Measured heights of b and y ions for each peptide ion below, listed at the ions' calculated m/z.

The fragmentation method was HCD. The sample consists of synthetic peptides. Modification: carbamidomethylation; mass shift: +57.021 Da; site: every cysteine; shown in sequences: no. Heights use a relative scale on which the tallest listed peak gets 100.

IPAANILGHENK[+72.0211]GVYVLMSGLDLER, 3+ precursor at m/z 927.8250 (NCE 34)
175.119 22 y1
211.144 14 b2
282.181 8 b3
304.162 4 y2
353.218 5 b4
417.246 33 y3
460.729 1 y8++
467.261 15 b5
508.780 1 b10++
532.273 10 y4
565.801 4 b11++
580.345 12 b6
645.357 7 y5
665.859 14 b12++
693.429 2 b7
694.370 42 b13++
702.378 36 y6
743.904 23 b14++
750.451 2 b8
789.410 72 y7
825.436 11 b15++
826.440 4 y14++
874.970 3 b16++
887.510 5 b9
920.451 94 y8
1016.552 7 b10
1033.535 100 y9
1045.023 2 y18++
1101.565 1 y19++
1130.595 7 b11
1132.603 53 y10
1215.128 2 y21++
1250.647 4 y22++
1286.165 5 y23++
1295.666 65 y11
1330.711 5 b12
1334.692 3 y24++
1387.733 9 b13
1394.735 8 y12
1451.756 25 y13
1486.801 13 b14
1649.865 3 b15
1651.872 4 y14
1748.933 2 b16
1765.915 4 y15
1894.958 3 y16

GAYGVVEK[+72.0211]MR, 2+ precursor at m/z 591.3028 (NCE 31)
129.066 12 b2
175.119 63 y1
292.129 18 b3
306.159 14 y2
349.151 22 b4
367.697 3 y5++
417.231 8 y6++
445.742 1 y7++
448.219 9 b5
506.276 16 y3
547.287 4 b6
635.318 56 y4
734.387 100 y5
833.455 21 y6
890.476 61 y7
1053.540 5 y8

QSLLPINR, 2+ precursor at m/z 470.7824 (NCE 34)
175.119 20 y1
216.098 6 b2
250.153 13 y4++
289.162 4 y2
329.182 7 b3
402.246 5 y3
499.299 100 y4
612.383 20 y5
725.467 22 y6
812.499 11 y7

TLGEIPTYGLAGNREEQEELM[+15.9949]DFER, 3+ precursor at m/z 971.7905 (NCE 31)
175.119 41 y1
215.139 59 b2
226.119 13 y3++
272.160 41 b3
304.162 2 y2
401.203 87 b4
451.230 29 y3
514.287 11 b5
671.285 4 y10++
712.388 2 b7
713.292 1 y5
826.376 2 y6
875.451 11 b8
899.389 16 y14++
932.472 2 b9
934.908 5 y15++
1019.960 10 y17++
1101.492 25 y18++
1200.542 100 y20++
1212.520 9 y9
1257.084 11 y21++
1321.606 4 y22++
1341.563 1 y10
1350.116 6 y23++
1406.658 2 y24++

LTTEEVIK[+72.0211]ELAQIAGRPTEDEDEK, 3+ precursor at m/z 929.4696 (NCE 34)
147.113 100 y1
215.139 85 b2
276.155 90 y2
520.225 54 y4
574.272 27 b5
588.262 29 y10++
673.340 26 b6
779.871 33 y14++
836.413 54 y15++
900.934 53 y16++
962.395 51 y8
1000.992 70 y17++
1057.534 77 y18++
1171.590 50 y20++
1246.555 48 y11
1359.639 24 y12
1558.734 59 y14

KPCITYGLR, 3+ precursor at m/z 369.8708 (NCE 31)
175.119 39 y1
193.596 1 b3++
226.155 27 b2
254.648 5 y4++
288.203 13 y2
300.662 7 b5++
305.171 2 y5++
345.224 100 y3
382.194 2 b6++
386.186 15 b3
499.270 39 b4
508.288 90 y4
600.317 35 b5
609.336 20 y5
763.381 1 b6

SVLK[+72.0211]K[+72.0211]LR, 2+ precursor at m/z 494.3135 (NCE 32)
175.119 18 y1
187.108 53 b2
288.203 13 y2
300.192 4 b3
344.721 7 y4++
401.263 43 y5++
450.797 1 y6++
488.319 45 y3
500.308 2 b4
688.435 65 y4
700.424 1 b5
801.519 100 y5
813.508 1 b6
900.588 1 y6

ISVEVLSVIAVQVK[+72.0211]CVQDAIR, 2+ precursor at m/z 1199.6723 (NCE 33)
175.119 55 y1
201.123 50 b2
288.203 18 y2
300.192 32 b3
429.234 100 b4
528.303 53 b5
641.387 25 b6

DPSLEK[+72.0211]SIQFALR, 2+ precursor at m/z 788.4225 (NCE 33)
175.119 33 y1
213.087 20 b2
288.203 9 y2
300.119 42 b3
359.240 17 y3
413.203 12 b4
506.309 21 y4
542.246 16 b5
634.367 28 y5
730.909 7 y12++
742.362 6 b6
747.451 20 y6
834.483 83 y7
1034.599 85 y8
1163.642 100 y9
1276.726 30 y10
1363.758 24 y11

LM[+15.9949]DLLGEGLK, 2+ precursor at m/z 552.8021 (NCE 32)
147.113 23 y1
260.197 5 y2
261.127 30 b2
308.687 1 y6++
317.218 24 y3
365.229 1 y7++
376.154 38 b3
422.742 1 y8++
446.261 9 y4
489.238 10 b4
496.260 9 y9++
503.282 44 y5
602.322 5 b5
616.366 42 y6
659.343 1 b6
729.451 22 y7
788.386 1 b7
844.477 100 y8
845.407 1 b8
958.491 1 b9
991.513 16 y9

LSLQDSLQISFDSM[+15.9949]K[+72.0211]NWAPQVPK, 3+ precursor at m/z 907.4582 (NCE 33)
147.113 100 y1
201.123 38 b2
244.166 69 y2
314.207 88 b3
442.266 35 b4
644.325 41 b6
757.409 45 b7
885.468 38 b8
1287.631 45 b22++

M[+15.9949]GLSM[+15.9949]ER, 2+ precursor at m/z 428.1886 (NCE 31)
175.119 16 y1
205.064 35 b2
269.618 5 y4++
304.162 18 y2
318.148 27 b3
326.160 7 y5++
354.671 12 y6++
405.180 1 b4
451.197 14 y3
538.229 100 y4
552.216 1 b5
651.313 22 y5
681.258 1 b6
708.334 32 y6